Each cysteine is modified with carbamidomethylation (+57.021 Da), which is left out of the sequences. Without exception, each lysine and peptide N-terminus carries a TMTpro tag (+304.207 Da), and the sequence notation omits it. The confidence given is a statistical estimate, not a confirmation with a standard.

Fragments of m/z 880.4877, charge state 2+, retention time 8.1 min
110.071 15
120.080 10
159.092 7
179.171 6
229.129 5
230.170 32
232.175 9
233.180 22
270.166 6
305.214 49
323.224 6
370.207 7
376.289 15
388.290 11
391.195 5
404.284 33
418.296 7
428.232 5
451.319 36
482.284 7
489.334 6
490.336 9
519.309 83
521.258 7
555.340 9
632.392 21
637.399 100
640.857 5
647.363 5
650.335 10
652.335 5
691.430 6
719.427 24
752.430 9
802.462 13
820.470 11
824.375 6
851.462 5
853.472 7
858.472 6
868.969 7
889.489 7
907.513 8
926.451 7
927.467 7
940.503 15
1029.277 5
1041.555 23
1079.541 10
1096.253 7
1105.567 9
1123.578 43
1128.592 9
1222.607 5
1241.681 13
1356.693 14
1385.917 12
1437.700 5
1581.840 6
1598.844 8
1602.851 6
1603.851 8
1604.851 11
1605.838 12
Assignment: VDLSTSTDWK, 0.99
Modified residues: only the fixed ones
Mass error: -2.3 ppm
Matched intensity: 62%
Cleavages seen: 9 of 9
Protein: ADP-ribose glycohydrolase MACROD1 (MACROD1, Q9BQ69)
Residues: 87-96
Residues the ladder does not order: none
Fragment assignments: 451.319 [y1], 637.399 [y2], 752.430 [y3], 853.472 [y4], 940.503 [y5], 1041.555 [y6], 1128.592 [y7], 1241.681 [y8], 1356.693 [y9], 404.284 [b1], 519.309 [b2], 632.392 [b3], 719.427 [b4], 820.470 [b5], 907.513 [b6], 1123.578 [b8], 802.462 [b5-H2O], 889.489 [b6-H2O], 1105.567 [b8-H2O], 376.289 [a1], 691.430 [a4], 159.092 [imm W], 305.214 [whole tag]

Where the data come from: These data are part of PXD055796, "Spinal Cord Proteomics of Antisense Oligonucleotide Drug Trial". This sample is of Homo sapiens origin. Sample details: run type: fraction series; material: spinal cord tissue; extract: high-pH reversed-phase peptide fraction; fraction: 86. Proteins were cut into peptides with trypsin. These are HCD spectra acquired on Orbitrap Astral.